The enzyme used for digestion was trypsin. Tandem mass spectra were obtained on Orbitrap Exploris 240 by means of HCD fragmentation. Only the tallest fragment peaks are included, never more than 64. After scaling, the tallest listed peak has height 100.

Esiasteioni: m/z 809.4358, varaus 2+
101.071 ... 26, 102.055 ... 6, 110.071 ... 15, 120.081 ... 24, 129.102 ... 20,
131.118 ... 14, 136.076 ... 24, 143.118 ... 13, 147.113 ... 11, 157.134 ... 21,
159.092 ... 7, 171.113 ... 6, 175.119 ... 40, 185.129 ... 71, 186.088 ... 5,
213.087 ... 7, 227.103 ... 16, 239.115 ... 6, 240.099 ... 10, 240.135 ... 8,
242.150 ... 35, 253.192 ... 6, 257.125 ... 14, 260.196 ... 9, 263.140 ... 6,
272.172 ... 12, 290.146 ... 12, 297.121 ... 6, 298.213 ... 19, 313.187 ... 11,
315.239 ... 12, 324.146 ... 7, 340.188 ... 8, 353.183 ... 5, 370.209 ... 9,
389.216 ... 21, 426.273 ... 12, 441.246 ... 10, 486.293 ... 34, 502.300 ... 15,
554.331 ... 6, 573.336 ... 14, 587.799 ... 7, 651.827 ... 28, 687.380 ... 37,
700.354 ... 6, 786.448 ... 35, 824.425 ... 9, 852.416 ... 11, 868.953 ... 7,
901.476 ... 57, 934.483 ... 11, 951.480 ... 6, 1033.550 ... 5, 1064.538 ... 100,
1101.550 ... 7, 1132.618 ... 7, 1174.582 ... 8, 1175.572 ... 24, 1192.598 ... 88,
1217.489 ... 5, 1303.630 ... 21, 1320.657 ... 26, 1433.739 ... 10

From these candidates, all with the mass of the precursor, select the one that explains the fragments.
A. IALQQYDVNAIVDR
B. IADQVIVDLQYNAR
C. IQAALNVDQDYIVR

Option A, IALQQYDVNAIVDR. The matched b and y ions number 16 for A, 3 for B and 3 for C.

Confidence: 99%
Labelled peaks: 175.119: y1 | 290.146: y2 | 389.216: y3 | 502.300: y4 | 573.336: y5 | 687.380: y6 | 786.448: y7 | 901.476: y8 | 1064.538: y9 | 1192.598: y10 | 1320.657: y11 | 1433.739: y12 | 185.129: b2 | 298.213: b3 | 426.273: b4 | 554.331: b5 | 1174.582: y10-H2O | 1175.572: y10-NH3 | 587.799: y10-H2O++ | 1303.630: y11-NH3 | 651.827: y11-H2O++ | 157.134: a2 | 186.088: NA internal | 242.150: LQ internal | 257.125: QQ internal | 313.187: ALQ internal | 370.209: LQQ internal | 441.246: ALQQ internal | 101.071: imm. Q | 136.076: imm. Y